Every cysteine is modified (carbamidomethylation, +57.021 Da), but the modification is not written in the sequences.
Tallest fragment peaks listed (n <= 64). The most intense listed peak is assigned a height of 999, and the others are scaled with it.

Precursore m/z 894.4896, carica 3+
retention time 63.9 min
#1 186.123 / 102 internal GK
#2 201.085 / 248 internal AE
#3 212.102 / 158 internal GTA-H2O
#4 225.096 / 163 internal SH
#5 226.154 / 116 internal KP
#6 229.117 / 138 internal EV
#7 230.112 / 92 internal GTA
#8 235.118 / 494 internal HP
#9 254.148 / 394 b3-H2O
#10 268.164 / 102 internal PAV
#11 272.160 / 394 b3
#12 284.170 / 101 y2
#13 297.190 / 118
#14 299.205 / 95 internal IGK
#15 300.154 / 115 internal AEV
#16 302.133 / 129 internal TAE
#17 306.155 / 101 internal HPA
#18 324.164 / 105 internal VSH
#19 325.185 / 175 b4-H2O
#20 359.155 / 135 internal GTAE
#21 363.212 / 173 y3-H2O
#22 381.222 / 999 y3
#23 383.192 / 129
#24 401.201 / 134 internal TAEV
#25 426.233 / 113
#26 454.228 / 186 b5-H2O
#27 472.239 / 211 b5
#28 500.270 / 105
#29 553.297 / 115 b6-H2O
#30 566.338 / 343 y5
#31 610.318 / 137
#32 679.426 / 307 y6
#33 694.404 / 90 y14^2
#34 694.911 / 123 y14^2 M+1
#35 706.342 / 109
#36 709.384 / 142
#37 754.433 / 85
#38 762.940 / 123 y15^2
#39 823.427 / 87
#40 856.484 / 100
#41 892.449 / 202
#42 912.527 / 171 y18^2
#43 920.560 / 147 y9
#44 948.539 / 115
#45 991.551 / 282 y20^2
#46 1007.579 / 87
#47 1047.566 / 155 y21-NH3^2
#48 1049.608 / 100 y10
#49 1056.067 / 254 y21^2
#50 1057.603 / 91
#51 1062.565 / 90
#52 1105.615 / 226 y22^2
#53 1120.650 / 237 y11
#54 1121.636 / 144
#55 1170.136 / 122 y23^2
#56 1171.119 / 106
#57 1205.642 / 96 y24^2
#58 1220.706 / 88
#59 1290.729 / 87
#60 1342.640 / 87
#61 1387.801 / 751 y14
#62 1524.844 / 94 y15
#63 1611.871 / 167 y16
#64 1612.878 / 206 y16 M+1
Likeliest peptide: LGTAEVESALVSHPAVAEAAVIGKPHK
Confidence in the match: 0.99
Formula: C119H197N33O37; Mass error: -2.9 ppm; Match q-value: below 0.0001; From protein: Acetate--CoA ligase (acsA, A0A0K2GF43); Residues: 524-550; Protein's organism: Nitrospira moscoviensis; Residues whose order the peaks leave open: L1-T3, S8-A9, L10-V11, P14-V16, A19-V21, G23-K24, H26-K27

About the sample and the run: Sample organism: Nitrospira moscoviensis. Deep discovery proteomics of the nitrite-oxidizing bacterium Nitrospira moscoviensis grown on nitrite in a membrane bioreactor, to confirm expression of a genome-scale metabolic model. A soluble/whole-cell protein digest was split into 8 high pH reversed-phase fractions, and a membrane protein fraction was digested with five protease schemes; each was injected in duplicate. Sample details: run type: fraction series; strain: M-1; genome: NZ_CP011801.1; material: cells; medium: NOB mineral salts medium with nitrite; setting: membrane bioreactor, steady state; extract: soluble protein fraction, high pH reversed-phase fractionated; fraction: high pH fraction 6. The proteins underwent trypsin digestion. The instrument in this experiment was Q Exactive.